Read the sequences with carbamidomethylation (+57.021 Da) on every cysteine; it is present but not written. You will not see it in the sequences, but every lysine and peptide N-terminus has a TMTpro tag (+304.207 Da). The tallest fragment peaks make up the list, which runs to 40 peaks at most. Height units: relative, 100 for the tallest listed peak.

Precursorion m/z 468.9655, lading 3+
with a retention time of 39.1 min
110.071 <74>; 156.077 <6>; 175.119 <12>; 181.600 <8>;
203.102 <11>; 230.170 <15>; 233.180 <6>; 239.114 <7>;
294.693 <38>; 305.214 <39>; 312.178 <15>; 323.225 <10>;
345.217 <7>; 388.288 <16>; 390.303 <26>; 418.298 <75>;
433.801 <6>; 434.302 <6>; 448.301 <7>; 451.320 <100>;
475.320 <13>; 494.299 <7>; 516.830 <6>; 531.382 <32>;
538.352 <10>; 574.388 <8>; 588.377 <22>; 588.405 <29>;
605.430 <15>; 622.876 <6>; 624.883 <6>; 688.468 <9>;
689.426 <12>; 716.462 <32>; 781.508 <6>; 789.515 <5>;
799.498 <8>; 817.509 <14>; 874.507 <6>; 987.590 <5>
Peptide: ILGQTHK
Posterior probability: 99%
PTMs: only the fixed ones; Chemical formula: C51[13C]14H111N13[15N]4O16; Theoretical neutral mass: 1403.8746 Da; Error: +0.1 ppm; Cleavages seen: 6 of 6; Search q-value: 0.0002; Species: Mus musculus; Stretches of unproven order: none
Assignments: 110.07 = imm H | 239.11 = internal TH | 294.69 = y(2)^2 | 305.21 = tag ion | 345.22 = y(3)^2 | 390.30 = a(1) | 418.30 = b(1) | 451.32 = y(1) | 494.30 = y(6)^2 | 531.38 = b(2) | 588.38 = y(2) | 588.41 = b(3) | 688.47 = a(4) | 689.43 = y(3) | 716.46 = b(4) | 789.52 = a(5) | 799.50 = b(5)-H2O | 817.51 = b(5) | 874.51 = y(5) | 987.59 = y(6)

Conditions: The sample was prepared from Mus musculus. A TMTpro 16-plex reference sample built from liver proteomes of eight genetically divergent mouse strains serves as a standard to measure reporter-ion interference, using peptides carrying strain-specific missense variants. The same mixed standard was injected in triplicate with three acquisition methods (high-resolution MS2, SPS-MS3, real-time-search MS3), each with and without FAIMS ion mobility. Recorded for this sample: material: liver; mixed channels: liver from 8 mouse strains (129S1/SvImJ, A/J, C57BL/6J, CAST/EiJ, NOD/ShiLtJ, NZO/HlLtJ, PWK/PhJ, WSB/EiJ). For digestion, trypsin was used. Which instrument and fragmentation? Orbitrap Eclipse and HCD.